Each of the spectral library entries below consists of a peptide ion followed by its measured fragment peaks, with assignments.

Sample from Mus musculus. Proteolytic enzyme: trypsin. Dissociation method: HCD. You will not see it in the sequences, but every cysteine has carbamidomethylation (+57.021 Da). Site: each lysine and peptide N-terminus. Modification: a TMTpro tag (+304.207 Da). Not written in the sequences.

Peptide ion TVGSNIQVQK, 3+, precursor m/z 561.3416
mz 183.113, abundance 6
mz 184.072, abundance 2, assignment SN-H2O internal
mz 200.139, abundance 5, assignment NI-CO internal
mz 202.082, abundance 2, assignment SN internal
mz 210.124, abundance 1
mz 211.108, abundance 3
mz 228.134, abundance 5, assignment NI internal
mz 230.171, abundance 2
mz 241.093, abundance 2, assignment GSN-H2O internal
mz 242.150, abundance 6, assignment IQ internal
mz 259.104, abundance 2, assignment GSN internal
mz 270.145, abundance 2
mz 281.188, abundance 6
mz 281.680, abundance 10, assignment y2-NH3++
mz 290.193, abundance 4, assignment y2++
mz 305.214, abundance 3, assignment intact tag
mz 316.190, abundance 3
mz 325.196, abundance 2
mz 339.166, abundance 2
mz 339.727, abundance 2, assignment y3++
mz 356.193, abundance 1, assignment NIQ internal
mz 373.212, abundance 6
mz 382.217, abundance 4
mz 388.288, abundance 3
mz 394.751, abundance 5
mz 406.262, abundance 9, assignment b1
mz 407.243, abundance 2
mz 416.248, abundance 2
mz 424.762, abundance 2
mz 438.759, abundance 10
mz 450.318, abundance 2
mz 451.320, abundance 38, assignment y1
mz 483.220, abundance 1
mz 487.320, abundance 2, assignment b2-H2O
mz 490.294, abundance 1
mz 494.276, abundance 2
mz 505.331, abundance 13, assignment b2
mz 533.338, abundance 1
mz 552.325, abundance 2, assignment y7-NH3++
mz 578.376, abundance 2
mz 579.379, abundance 50, assignment y2
mz 621.388, abundance 1, assignment a4
mz 631.374, abundance 6, assignment b4-H2O
mz 643.410, abundance 2
mz 649.385, abundance 12, assignment b4
mz 666.411, abundance 1
mz 677.445, abundance 2
mz 678.447, abundance 42, assignment y3
mz 735.433, abundance 5, assignment a5
mz 745.417, abundance 6, assignment b5-H2O
mz 746.408, abundance 1, assignment b5-NH3
mz 762.424, abundance 5
mz 763.427, abundance 100, assignment b5
mz 772.453, abundance 1
mz 788.497, abundance 2, assignment y4-H2O
mz 789.480, abundance 10, assignment y4-NH3
mz 806.506, abundance 12, assignment y4
mz 848.515, abundance 5, assignment a6
mz 875.510, abundance 1
mz 876.511, abundance 27, assignment b6
mz 893.536, abundance 1
mz 987.545, abundance 2, assignment b7-NH3
mz 1004.570, abundance 13, assignment b7
mz 1103.638, abundance 3, assignment b8
Posterior probability: 99%

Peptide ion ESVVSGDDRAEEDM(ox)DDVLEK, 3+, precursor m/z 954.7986
mz 110.071, abundance 4
mz 119.282, abundance 4
mz 119.289, abundance 7
mz 119.292, abundance 5
mz 119.295, abundance 9
mz 119.298, abundance 8
mz 119.302, abundance 14
mz 119.305, abundance 10
mz 119.308, abundance 39
mz 119.312, abundance 34
mz 119.315, abundance 8
mz 119.318, abundance 15
mz 119.322, abundance 8
mz 119.325, abundance 10
mz 119.332, abundance 6
mz 119.338, abundance 4
mz 119.344, abundance 4
mz 230.170, abundance 14
mz 305.214, abundance 6, assignment intact tag
mz 434.256, abundance 10, assignment b1
mz 451.320, abundance 24, assignment y1
mz 521.289, abundance 6, assignment b2
mz 580.363, abundance 12, assignment y2
mz 620.360, abundance 9, assignment b3
mz 625.321, abundance 4, assignment b9++
mz 693.447, abundance 16, assignment y3
mz 719.426, abundance 9, assignment b4
mz 725.362, abundance 6, assignment b11++
mz 725.861, abundance 7, assignment b11++ M+1
mz 789.884, abundance 5, assignment b12++
mz 792.513, abundance 21, assignment y4
mz 806.454, abundance 6, assignment b5
mz 833.897, abundance 4
mz 847.395, abundance 33, assignment b13++
mz 853.432, abundance 8, assignment y12-CH4SO++
mz 885.429, abundance 9, assignment y12++
mz 891.511, abundance 6
mz 907.541, abundance 15, assignment y5
mz 910.943, abundance 16, assignment y13-CH4SO++
mz 933.133, abundance 7
mz 933.465, abundance 100, assignment prec-CH4SO+++
mz 942.943, abundance 18, assignment y13++
mz 946.428, abundance 10
mz 948.793, abundance 15, assignment prec-H2O+++
mz 978.426, abundance 9, assignment b15++
mz 978.505, abundance 29, assignment b7
mz 1003.938, abundance 10
mz 1035.940, abundance 9, assignment b16++
mz 1085.472, abundance 4, assignment b17++
mz 1093.532, abundance 8, assignment b8
mz 1105.609, abundance 6, assignment y7-CH4SO
mz 1106.609, abundance 8, assignment y7-CH4SO M+1
mz 1142.514, abundance 5
mz 1169.604, abundance 9, assignment y7
mz 1206.535, abundance 6, assignment b19++
mz 1215.072, abundance 7, assignment y19++
mz 1285.114, abundance 4
mz 1312.635, abundance 4
mz 1317.615, abundance 8
mz 1319.128, abundance 11
mz 1322.137, abundance 32
mz 1345.625, abundance 5
mz 1350.629, abundance 6
mz 1351.130, abundance 14
Posterior probability: 99%